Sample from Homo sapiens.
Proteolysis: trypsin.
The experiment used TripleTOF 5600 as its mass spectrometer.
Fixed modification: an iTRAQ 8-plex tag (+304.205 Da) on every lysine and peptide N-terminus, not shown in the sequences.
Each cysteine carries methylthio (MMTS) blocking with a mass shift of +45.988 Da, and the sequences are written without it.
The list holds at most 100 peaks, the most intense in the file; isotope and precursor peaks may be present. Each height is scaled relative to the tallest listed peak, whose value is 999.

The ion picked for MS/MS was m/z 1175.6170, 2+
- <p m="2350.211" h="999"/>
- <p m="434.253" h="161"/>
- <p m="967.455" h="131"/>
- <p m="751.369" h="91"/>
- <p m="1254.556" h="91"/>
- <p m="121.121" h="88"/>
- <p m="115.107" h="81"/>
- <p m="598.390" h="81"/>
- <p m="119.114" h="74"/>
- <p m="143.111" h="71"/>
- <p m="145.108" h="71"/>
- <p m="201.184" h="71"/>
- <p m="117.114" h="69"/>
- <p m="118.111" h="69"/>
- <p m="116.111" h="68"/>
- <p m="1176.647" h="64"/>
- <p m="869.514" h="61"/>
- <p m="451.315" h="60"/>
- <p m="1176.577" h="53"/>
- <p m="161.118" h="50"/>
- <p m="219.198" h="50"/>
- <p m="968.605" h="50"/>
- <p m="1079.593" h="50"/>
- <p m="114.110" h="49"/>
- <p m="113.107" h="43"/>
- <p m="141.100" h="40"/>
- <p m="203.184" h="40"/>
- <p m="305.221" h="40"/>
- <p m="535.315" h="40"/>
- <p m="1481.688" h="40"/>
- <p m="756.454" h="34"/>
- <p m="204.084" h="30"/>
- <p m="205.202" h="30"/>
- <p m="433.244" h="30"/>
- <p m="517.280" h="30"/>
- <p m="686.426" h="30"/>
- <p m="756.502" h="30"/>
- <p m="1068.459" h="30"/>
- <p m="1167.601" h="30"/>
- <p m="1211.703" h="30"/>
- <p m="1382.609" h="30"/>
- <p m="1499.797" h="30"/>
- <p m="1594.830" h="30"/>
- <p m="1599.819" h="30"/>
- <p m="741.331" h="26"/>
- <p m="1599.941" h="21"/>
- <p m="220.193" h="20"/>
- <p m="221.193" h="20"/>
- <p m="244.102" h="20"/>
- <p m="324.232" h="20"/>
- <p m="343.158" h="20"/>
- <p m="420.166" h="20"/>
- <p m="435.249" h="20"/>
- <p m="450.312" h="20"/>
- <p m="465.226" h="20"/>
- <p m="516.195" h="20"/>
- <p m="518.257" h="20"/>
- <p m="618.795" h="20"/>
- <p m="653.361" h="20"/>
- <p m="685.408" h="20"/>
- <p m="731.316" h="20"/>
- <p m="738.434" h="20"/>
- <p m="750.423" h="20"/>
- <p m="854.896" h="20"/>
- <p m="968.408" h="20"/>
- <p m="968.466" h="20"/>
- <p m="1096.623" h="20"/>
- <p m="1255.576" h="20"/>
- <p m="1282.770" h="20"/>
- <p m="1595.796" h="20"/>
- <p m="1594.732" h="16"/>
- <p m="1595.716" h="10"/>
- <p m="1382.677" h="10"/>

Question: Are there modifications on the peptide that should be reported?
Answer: The answer is no.

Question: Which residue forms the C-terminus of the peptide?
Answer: K = lysine.

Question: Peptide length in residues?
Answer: 16 residues in total.

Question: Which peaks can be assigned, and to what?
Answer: 451.315 is y(1) +K, 598.390 is y(2) +F, 685.408 is y(3) +S, 756.454 is y(4) +A, 968.605 is y(6) +VI, 1211.703 is y(8) +DQ, 1599.819 is y(12), 434.253 is b(1) +E, 751.369 is b(4) +TTD, 967.455 is b(6) +TD, 1254.556 is b(9) +TAD, 1382.609 is b(10) +Q, 1481.688 is b(11) +V, 738.434 is y(4)-H2O, 517.280 is b(2)-H2O, 2350.211 is precursor, 343.158 is internal DQV, 113.107 is tag reporter, 114.110 is tag reporter, 115.107 is tag reporter, 116.111 is tag reporter, 117.114 is tag reporter, 118.111 is tag reporter, 119.114 is tag reporter, 121.121 is tag reporter, 968.466 is b(6) isotope

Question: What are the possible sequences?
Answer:
* ETTDTDTADQVIASFK, confident, 99%

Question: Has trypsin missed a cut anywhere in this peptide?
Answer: Count: 0.

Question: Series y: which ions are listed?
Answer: y1, y2, y3, y4, y6, y8 and y12.